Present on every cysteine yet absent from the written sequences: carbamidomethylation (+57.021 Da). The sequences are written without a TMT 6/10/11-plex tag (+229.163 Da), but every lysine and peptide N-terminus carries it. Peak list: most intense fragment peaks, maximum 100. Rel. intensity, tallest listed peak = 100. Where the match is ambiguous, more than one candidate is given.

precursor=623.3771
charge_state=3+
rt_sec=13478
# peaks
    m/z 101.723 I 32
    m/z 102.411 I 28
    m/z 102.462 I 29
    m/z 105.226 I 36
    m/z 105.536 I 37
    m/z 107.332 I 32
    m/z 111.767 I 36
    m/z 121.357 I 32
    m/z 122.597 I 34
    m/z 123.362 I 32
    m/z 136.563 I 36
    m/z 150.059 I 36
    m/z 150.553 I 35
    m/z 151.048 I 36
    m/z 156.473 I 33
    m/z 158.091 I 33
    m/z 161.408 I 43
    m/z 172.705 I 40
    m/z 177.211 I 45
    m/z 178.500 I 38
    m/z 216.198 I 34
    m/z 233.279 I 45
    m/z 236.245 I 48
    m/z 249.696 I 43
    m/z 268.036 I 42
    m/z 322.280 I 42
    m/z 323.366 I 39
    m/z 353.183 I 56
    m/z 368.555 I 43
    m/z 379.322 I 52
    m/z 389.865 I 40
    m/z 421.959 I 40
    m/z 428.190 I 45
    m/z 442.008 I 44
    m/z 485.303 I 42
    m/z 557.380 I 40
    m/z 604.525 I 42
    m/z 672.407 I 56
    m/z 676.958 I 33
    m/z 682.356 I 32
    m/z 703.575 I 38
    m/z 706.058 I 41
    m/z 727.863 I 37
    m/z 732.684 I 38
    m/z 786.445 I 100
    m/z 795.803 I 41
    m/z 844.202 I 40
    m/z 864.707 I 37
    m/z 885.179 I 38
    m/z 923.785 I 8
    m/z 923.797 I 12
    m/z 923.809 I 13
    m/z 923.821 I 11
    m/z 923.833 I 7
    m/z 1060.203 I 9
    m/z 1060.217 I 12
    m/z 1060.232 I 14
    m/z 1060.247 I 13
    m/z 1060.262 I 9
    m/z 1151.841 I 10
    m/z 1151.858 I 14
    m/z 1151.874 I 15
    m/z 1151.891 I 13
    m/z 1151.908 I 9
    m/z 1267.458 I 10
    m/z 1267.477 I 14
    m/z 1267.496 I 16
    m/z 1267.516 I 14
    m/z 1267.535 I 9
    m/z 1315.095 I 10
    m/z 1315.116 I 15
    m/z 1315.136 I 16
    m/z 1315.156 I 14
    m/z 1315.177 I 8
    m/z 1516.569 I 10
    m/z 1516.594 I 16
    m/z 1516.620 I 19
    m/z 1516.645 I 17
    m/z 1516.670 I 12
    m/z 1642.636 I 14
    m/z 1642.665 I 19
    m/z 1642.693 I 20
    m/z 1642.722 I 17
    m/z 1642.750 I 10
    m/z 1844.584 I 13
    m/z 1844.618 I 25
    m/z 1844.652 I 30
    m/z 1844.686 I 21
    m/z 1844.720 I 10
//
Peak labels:
y8++: 485.303
b3 +LTI: 557.380
b4 +D: 672.407
b5 +N: 786.445
y1-NH3: 158.091
Proposed sequence: LTIDNLQAILQQIR (probable, 90%)
PTMs: only the fixed ones | Elemental formula: C80[13C]4H147N22[15N]O24 | Calculated mass: 1867.1094 Da | Share of listed intensity explained: 11% | Bonds covered: 4 of 13 | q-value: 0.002 | From protein: Peroxisomal biogenesis factor 3 (MGAL_10B016924, A0A8B6DPY0) | Species: Mytilus galloprovincialis | Observed mass: 1867.109 Da | Order taken from the database: L1-I3, Q7-R14

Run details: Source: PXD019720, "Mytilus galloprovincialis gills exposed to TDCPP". In terms of species, the sample is from Mytilus galloprovincialis. Conditions of this sample: run type: fraction series; material: gills; mixed conditions: control, solvent control (acetone) and TDCPP 10 µg/L at 7 and 28 days; extract: high pH reversed-phase peptide fraction; fraction: fraction 8. Proteins were digested with trypsin. Data were collected on LTQ Orbitrap Elite.